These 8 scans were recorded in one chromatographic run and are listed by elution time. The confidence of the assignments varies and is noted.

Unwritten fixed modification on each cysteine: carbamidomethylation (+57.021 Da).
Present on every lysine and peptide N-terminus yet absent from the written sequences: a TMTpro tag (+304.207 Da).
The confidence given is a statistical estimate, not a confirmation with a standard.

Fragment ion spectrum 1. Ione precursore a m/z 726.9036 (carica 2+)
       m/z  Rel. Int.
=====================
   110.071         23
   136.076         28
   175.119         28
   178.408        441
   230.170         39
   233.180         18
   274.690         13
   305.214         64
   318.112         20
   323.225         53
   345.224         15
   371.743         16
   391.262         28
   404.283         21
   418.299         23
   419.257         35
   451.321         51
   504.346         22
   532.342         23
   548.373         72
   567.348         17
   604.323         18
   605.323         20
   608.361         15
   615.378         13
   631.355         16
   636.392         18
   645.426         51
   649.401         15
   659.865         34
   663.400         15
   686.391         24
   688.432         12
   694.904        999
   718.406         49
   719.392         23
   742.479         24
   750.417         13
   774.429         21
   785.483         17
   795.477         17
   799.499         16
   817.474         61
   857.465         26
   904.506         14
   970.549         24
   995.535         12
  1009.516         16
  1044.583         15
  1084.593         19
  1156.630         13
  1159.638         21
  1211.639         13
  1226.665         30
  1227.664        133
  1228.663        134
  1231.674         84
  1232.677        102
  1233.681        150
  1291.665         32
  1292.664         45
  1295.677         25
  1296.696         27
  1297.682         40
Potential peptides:
* NLM(ox)AVCVLGR | 90%
What each peak is:
- 175.12: y1
- 305.21: whole tag
- 345.22: y3
- 391.26: a1
- 419.26: b1
- 504.35: a2
- 532.34: b2
- 604.32: y5
- 615.38: b3-CH4SO
- 694.90: precursor-CH4SO(2+)
- 750.42: b4
- 774.43: y7
- 785.48: b5-CH4SO
- 857.47: y8-CH4SO
- 970.55: y9-CH4SO
- 1009.52: b6
- 1044.58: b7-CH4SO

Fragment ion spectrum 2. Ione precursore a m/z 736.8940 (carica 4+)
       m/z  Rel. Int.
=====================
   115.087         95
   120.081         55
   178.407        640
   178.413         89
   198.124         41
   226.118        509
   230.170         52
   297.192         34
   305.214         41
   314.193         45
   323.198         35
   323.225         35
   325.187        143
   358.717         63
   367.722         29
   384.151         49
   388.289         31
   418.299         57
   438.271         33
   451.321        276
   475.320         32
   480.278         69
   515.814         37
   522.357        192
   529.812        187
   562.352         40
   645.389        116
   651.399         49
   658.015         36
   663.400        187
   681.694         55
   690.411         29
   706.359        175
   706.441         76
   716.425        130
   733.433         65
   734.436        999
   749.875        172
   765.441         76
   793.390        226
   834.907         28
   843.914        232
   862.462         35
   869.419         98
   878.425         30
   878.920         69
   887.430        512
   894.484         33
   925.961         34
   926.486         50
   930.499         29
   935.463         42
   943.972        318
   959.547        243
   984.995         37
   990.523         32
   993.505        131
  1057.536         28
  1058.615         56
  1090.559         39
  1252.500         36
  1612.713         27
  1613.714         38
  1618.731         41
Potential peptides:
* LGSTAPQVLSTSSPAQQAENEAK, carrying a sodium ion in place of a proton (+21.982 Da) at an undetermined site | 90%
What each peak is:
- 198.12: internal PQ-CO
- 226.12: internal PQ
- 305.21: whole tag
- 325.19: internal PQV
- 418.30: b1
- 438.27: internal PQVL
- 451.32: y1
- 475.32: b2
- 522.36: y2
- 562.35: b3
- 645.39: b4-H2O
- 651.40: y3
- 663.40: b4
- 706.36: y10(2+)
- 706.44: a5
- 716.43: b5-H2O
- 734.44: b5
- 749.88: y11(2+)
- 765.44: y4
- 793.39: y12(2+)
- 834.91: y13-H2O(2+)
- 843.91: y13(2+)
- 878.43: y14-H2O(2+)
- 878.92: y14-NH3(2+)
- 887.43: y14(2+)
- 935.46: y15-NH3(2+)
- 943.97: y15(2+)
- 959.55: b7
- 985.00: y16-NH3(2+)
- 993.51: y16(2+)
- 1057.54: y17(2+)
- 1058.62: b8

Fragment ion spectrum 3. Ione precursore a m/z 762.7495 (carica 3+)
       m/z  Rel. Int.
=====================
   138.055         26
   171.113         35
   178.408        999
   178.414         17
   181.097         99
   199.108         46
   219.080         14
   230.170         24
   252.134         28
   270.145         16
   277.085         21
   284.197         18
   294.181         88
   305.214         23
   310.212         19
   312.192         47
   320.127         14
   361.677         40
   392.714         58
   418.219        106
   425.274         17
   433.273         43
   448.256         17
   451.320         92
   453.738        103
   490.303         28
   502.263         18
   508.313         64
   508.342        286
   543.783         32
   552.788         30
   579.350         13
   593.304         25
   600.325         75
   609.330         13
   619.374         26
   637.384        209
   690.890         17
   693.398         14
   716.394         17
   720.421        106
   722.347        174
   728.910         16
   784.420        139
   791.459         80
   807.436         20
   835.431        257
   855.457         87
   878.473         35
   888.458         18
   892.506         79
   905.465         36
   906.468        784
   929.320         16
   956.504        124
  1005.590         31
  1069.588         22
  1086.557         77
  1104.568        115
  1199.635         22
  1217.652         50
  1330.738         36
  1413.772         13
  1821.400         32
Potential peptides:
* QCELAPTLLTAM(ox)EGK | 99%
What each peak is:
- 171.11: internal PT-CO
- 181.10: internal PT-H2O
- 199.11: internal PT
- 219.08: internal AM(ox)
- 252.13: internal APT-H2O
- 270.15: internal APT
- 277.09: internal M(ox)E
- 294.18: internal PTL-H2O
- 305.21: whole tag
- 312.19: internal PTL
- 320.13: internal TAM(ox)
- 392.71: y4(2+)
- 425.27: internal PTLL
- 433.27: b1
- 451.32: y1
- 508.34: y2
- 593.30: b2
- 619.37: y3-H2O
- 637.38: y3
- 690.89: y10(2+)
- 720.42: y4-CH4SO
- 722.35: b3
- 784.42: y4
- 791.46: y5-CH4SO
- 807.44: a4
- 835.43: b4
- 855.46: y5
- 878.47: a5
- 888.46: b5-H2O
- 892.51: y6-CH4SO
- 906.47: b5
- 956.50: y6
- 1005.59: y7-CH4SO
- 1069.59: y7
- 1086.56: b7-H2O
- 1104.57: b7
- 1199.64: b8-H2O
- 1217.65: b8
- 1330.74: b9
- 1413.77: b10-H2O

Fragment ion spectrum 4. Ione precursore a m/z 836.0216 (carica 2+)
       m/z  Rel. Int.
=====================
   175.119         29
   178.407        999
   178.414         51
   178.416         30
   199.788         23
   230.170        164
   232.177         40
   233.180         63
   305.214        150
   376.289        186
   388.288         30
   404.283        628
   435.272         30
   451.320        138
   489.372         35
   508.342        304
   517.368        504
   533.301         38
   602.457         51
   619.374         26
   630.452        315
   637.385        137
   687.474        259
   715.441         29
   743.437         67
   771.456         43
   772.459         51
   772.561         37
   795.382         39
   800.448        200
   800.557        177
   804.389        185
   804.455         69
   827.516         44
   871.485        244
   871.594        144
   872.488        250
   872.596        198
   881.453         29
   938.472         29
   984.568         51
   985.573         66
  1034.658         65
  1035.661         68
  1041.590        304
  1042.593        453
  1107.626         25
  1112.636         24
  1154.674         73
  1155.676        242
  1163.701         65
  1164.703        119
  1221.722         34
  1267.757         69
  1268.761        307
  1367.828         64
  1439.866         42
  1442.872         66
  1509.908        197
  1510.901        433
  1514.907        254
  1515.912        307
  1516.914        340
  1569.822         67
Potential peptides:
* VLIGIAYEGK | 99%
What each peak is:
- 305.21: whole tag
- 376.29: a1
- 404.28: b1
- 451.32: y1
- 489.37: a2
- 508.34: y2
- 517.37: b2
- 602.46: a3
- 619.37: y3-H2O
- 630.45: b3
- 637.39: y3
- 687.47: b4
- 772.56: a5
- 800.45: y4
- 800.56: b5
- 827.52: precursor-NH3(2+)
- 871.49: y5
- 871.59: b6
- 872.49: y5+i
- 984.57: y6
- 1034.66: b7
- 1035.66: b7+i
- 1041.59: y7
- 1154.67: y8
- 1163.70: b8
- 1267.76: y9

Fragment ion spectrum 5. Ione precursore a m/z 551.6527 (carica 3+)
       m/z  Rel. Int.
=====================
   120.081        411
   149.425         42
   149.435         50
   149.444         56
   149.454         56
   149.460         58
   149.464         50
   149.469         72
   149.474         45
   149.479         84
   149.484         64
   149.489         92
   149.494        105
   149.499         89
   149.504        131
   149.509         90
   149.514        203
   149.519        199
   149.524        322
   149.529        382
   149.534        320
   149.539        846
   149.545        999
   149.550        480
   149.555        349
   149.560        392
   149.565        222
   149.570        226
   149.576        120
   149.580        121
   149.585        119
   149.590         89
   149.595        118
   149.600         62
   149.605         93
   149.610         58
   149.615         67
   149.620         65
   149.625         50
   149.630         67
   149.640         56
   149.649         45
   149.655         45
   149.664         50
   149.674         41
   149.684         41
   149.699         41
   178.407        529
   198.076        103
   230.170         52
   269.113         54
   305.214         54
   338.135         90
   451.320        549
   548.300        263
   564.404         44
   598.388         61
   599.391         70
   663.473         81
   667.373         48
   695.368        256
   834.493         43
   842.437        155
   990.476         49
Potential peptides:
* NEFFM(ox)LVK selected as M+1 | 98%
What each peak is:
- 120.08: F immonium
- 305.21: whole tag
- 451.32: y1
- 548.30: b2
- 663.47: y3
- 667.37: a3
- 695.37: b3
- 842.44: b4

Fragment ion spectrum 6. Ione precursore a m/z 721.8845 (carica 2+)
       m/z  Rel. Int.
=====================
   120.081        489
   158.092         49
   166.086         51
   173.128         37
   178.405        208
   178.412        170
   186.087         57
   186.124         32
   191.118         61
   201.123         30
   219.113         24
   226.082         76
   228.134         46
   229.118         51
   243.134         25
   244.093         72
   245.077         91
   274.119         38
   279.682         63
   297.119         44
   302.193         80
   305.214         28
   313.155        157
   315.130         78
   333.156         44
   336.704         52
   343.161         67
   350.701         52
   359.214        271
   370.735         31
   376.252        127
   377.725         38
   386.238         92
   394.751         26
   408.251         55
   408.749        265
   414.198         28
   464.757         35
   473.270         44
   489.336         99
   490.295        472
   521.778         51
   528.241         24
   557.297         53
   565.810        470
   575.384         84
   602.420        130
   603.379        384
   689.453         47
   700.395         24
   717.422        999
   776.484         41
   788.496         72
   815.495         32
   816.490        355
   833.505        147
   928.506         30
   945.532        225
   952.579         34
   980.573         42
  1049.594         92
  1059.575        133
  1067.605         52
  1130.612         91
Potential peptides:
* ANINVENAFF | 99%
What each peak is:
- 120.08: F immonium
- 158.09: internal NA-CO
- 166.09: y1
- 186.09: internal NA
- 191.12: internal AF-CO
- 201.12: internal VE-CO
- 219.11: internal AF
- 226.08: internal EN-H2O
- 228.13: internal NI
- 229.12: internal VE
- 244.09: internal EN
- 297.12: internal ENA-H2O
- 305.21: whole tag
- 313.16: y2
- 315.13: internal ENA
- 333.16: internal NAF
- 343.16: internal NVE
- 376.25: b1
- 414.20: internal VENA
- 473.27: b2-NH3
- 490.30: b2
- 575.38: a3
- 603.38: b3
- 700.40: b4-NH3
- 717.42: b4
- 788.50: a5
- 816.49: b5
- 928.51: b6-NH3
- 945.53: b6
- 1059.58: b7
- 1130.61: b8

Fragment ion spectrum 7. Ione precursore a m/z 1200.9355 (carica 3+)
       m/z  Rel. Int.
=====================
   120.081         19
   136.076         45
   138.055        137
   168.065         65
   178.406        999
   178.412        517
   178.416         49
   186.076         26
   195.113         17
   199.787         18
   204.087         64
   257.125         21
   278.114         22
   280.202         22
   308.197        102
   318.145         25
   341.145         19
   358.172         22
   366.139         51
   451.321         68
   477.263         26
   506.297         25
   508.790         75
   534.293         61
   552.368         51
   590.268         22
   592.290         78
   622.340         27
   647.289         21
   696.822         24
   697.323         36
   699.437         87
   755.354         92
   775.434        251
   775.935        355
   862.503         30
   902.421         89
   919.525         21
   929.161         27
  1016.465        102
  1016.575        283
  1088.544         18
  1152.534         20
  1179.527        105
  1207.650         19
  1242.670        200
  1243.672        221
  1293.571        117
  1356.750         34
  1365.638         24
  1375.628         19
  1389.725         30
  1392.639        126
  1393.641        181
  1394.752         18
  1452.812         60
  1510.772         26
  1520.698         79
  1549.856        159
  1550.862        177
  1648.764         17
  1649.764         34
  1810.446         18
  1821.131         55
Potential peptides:
* GDDYFNYNVQQTSTNPPLPEPGYFTK | 99%
What each peak is:
- 120.08: F immonium
- 136.08: Y immonium
- 308.20: internal PPL
- 318.15: internal PGY
- 358.17: internal QQT
- 451.32: y1
- 477.26: b2
- 508.79: y6(2+)
- 534.29: internal PPLPE
- 552.37: y2
- 592.29: b3
- 699.44: y3
- 755.35: b4
- 775.43: y11(2+)
- 775.94: y11(2+)+i
- 862.50: y4
- 902.42: b5
- 919.53: y5
- 1016.47: b6
- 1016.58: y6
- 1179.53: b7
- 1242.67: y8
- 1243.67: y8+i
- 1293.57: b8
- 1392.64: b9
- 1393.64: b9+i
- 1452.81: y10
- 1520.70: b10
- 1549.86: y11
- 1550.86: y11+i
- 1648.76: b11
- 1649.76: b11+i

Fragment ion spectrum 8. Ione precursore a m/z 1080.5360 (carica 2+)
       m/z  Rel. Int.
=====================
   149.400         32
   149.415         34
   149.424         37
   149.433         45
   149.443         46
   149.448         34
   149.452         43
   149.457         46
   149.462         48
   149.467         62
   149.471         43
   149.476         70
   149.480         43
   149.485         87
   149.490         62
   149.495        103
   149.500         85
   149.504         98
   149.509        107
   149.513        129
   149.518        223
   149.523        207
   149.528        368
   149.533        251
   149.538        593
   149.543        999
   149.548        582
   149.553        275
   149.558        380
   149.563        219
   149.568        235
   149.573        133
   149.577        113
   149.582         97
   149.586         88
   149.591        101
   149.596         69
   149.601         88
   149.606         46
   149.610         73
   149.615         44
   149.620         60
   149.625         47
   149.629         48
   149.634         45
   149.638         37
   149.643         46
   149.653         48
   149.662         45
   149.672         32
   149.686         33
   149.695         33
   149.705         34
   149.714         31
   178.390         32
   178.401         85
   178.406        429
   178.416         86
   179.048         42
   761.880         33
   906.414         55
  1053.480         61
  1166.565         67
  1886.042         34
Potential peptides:
* DDEQNFIQNLSLFLC | 35%
What each peak is:
- 179.05: y1
- 906.41: b5
- 1053.48: b6
- 1166.57: b7

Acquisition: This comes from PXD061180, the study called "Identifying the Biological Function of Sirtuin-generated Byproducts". Species sampled: Homo sapiens. Recorded for this sample: strain: HCT116; material: cell lysate; extract: soluble fraction after 48-58 °C heat gradient; multiplexed treatments: water control, O-acetyl-ADP-ribose, ADP-ribose, nicotinamide, NAD, AMP (1 mM each). Peptides were generated by digestion with trypsin. Instrument: Orbitrap Fusion Lumos, HCD.